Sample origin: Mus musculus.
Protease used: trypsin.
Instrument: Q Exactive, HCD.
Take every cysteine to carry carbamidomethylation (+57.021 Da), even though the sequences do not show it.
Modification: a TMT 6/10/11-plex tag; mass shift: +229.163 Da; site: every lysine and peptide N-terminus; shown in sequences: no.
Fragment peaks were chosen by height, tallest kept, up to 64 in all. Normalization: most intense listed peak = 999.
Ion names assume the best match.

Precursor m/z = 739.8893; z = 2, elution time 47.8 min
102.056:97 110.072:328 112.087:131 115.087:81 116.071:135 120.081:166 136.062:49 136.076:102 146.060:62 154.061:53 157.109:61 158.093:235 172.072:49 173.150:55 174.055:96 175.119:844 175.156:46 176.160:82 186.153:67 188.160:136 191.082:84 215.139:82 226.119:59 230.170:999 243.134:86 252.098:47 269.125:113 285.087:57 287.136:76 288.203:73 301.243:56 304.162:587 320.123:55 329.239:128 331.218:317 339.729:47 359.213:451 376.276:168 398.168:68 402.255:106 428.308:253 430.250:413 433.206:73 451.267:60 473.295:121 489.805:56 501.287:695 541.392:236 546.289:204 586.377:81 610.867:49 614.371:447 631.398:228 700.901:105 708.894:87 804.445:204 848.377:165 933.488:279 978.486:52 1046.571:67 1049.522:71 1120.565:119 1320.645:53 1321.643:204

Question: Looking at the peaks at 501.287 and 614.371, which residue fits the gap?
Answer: The residue mass of leucine or isoleucine (L/I) is 113.084, which matches the gap of 113.084.

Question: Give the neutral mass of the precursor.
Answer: 1477.764 Da = 2 × (m/z − 1.00728).

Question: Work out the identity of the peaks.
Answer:
y1 +R	175.119
y2 +E	304.162
y3 +E	433.206
y4 +L	546.289
y7 +IW[Trp->Kynurenin]E	978.486
y8 +A	1049.522
y9 +A	1120.565
b1 +E	359.213
b2 +A	430.250
b3 +A	501.287
b4 +I	614.371
b5 +W[Trp->Kynurenin]	804.445
b6 +E	933.488
b7 +L	1046.571
y1-H2O	157.109
y1-NH3	158.093
y2-NH3	287.136
y6-NH3	848.377
a1	331.218
a2	402.255
a3	473.295
a4	586.377
EL-CO internal	215.139
EL internal	243.134
W[Trp->Kynurenin]E internal	320.123
imm. E	102.056
imm. R-NH3	112.087
tag ion	230.170

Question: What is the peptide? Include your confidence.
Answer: EAAIW[Trp->Kynurenin]ELEER
How sure: 90%

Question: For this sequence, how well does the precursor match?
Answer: Using the theoretical m/z of 739.8881, one obtains an error of +1.7 ppm.

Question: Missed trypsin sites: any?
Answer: None were missed.

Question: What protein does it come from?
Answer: STE20-like serine/threonine-protein kinase (Slk, O54988), residues 1003 to 1012.